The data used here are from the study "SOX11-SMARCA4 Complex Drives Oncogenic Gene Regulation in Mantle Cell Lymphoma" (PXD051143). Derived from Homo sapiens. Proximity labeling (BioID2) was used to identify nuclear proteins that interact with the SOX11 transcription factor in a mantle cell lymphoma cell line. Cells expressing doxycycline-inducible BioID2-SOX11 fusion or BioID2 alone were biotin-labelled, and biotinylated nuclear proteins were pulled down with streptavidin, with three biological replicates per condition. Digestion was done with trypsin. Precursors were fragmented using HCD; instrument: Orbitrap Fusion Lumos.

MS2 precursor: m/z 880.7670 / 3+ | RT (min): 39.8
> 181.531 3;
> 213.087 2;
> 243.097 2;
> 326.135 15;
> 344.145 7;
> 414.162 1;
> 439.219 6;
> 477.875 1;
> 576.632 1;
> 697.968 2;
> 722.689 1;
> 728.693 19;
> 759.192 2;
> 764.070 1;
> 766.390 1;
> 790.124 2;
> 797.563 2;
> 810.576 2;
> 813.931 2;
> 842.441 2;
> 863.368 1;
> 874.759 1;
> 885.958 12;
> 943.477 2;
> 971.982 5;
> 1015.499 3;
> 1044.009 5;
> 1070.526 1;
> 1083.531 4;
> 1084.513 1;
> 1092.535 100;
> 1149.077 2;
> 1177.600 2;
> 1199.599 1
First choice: [+42.0106]-AETLPGSGDSGPGTASLGPGVAETGTRR
Reliability: 90%
Formula: C108H178N34O43
Calculated mass: 2639.2787 Da
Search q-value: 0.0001
Source protein: Scaffold attachment factor B2 (SAFB2, Q14151)
Residues: 2-29
Protein's organism: Homo sapiens
Observed mass: 2639.279 Da
Residues whose order the peaks leave open: A1-E2, P12-R28
Annotated peaks: y_17++ 813.931, y_18++ 842.441, y_19++ 885.958, y_20++ 943.477, y_21++ 971.982, y_22++ 1015.499, y_23++ 1044.009, y_24++ 1092.535, y_25++ 1149.077, y_25+++ 766.390, y_26++ 1199.599, b_2 243.097, b_3 344.145, y_24-H2O++ 1083.531, b_3-H2O 326.135, b_4-H2O 439.219, precursor-H2O+++ 874.759, internal-PGSGD 414.162